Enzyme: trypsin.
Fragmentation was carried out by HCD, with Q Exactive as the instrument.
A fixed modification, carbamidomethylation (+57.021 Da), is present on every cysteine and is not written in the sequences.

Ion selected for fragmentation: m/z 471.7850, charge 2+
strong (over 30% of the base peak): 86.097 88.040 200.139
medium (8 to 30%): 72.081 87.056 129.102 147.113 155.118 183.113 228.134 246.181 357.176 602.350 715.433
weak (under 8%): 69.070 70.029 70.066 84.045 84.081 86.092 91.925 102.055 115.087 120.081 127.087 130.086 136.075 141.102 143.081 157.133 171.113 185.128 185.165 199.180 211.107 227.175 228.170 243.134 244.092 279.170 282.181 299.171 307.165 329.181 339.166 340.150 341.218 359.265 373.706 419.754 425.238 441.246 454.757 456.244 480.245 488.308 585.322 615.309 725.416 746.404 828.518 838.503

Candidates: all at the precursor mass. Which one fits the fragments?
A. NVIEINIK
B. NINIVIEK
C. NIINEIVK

NIINEIVK (C).

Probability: 0.99
Assigned peaks: 86.097: immonium L/I; 200.139: a2; 357.176: INE internal; 228.134: b2; 715.433: y6; 147.113: y1; 246.181: y2; 602.350: y5; 72.081: immonium V; 87.056: a1; 129.102: y1-H2O; 84.081: immonium K-NH3; 244.092: NE internal; 130.086: y1-NH3; 359.265: y3; 456.244: NEIV internal; 199.180: II-CO internal; 102.055: immonium E; 243.134: EI internal; 488.308: y4; 228.170: y2-H2O; 227.175: II internal; 211.107: b2-NH3; 84.045: immonium E-H2O; 341.218: b3; 339.166: INE-H2O internal; 828.518: y7; 585.322: y5-NH3